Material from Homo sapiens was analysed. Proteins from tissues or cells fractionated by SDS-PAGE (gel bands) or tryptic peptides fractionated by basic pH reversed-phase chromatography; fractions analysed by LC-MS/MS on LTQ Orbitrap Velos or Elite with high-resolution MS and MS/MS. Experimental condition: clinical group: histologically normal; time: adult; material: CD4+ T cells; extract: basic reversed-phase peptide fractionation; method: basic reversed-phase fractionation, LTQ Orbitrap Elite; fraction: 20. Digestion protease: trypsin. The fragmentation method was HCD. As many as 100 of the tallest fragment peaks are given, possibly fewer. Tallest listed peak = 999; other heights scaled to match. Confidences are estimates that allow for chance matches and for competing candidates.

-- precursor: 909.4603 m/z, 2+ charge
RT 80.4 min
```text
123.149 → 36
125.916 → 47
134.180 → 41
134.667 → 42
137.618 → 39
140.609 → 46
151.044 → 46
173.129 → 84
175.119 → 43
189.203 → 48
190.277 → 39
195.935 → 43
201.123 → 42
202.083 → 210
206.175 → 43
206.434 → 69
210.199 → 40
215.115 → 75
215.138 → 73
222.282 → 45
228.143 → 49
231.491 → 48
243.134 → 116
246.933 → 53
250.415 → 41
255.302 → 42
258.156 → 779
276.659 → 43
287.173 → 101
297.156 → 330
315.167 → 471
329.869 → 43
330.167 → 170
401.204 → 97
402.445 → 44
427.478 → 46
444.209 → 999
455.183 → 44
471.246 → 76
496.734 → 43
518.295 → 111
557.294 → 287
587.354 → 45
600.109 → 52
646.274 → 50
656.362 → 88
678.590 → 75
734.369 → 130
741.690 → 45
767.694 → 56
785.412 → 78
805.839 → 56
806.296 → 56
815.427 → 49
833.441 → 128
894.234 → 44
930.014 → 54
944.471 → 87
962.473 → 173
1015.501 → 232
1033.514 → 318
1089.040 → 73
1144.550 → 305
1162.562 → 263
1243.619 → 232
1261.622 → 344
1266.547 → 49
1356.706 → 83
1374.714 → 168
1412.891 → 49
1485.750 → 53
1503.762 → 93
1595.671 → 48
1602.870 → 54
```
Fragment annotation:
175.119 → y1 +R
518.295 → y4 +LET
734.369 → y6 +SE
833.441 → y7 +V
962.473 → y8 +E
1033.514 → y9 +A
1162.562 → y10 +E
1261.622 → y11 +V
1374.714 → y12 +L
1503.762 → y13 +E
202.083 → b2 +[Carbamyl]-AS
315.167 → b3 +I
444.209 → b4 +E
557.294 → b5 +L
656.362 → b6 +V
785.412 → b7 +E
258.156 → y2-H2O
815.427 → y7-H2O
944.471 → y8-H2O
1015.501 → y9-H2O
1144.550 → y10-H2O
1243.619 → y11-H2O
1356.706 → y12-H2O
1485.750 → y13-H2O
297.156 → b3-H2O
287.173 → a3
173.129 → int SI-CO
201.123 → int SI
215.138 → int IE-CO
243.134 → int IE
330.167 → int SIE
471.246 → int ELVE
Match: [Carbamyl]-ASIELVEAEVSELETR
Match confidence: secure, 99%
Modifications: carbamylation on the N-terminus
Chemical formula: C76H128N20O31
Bond coverage: 11 of 15
Taxon: Homo sapiens
Measured neutral mass: 1816.906 Da
Order not shown by the fragments: A1-S2, S11-E12, L13-T15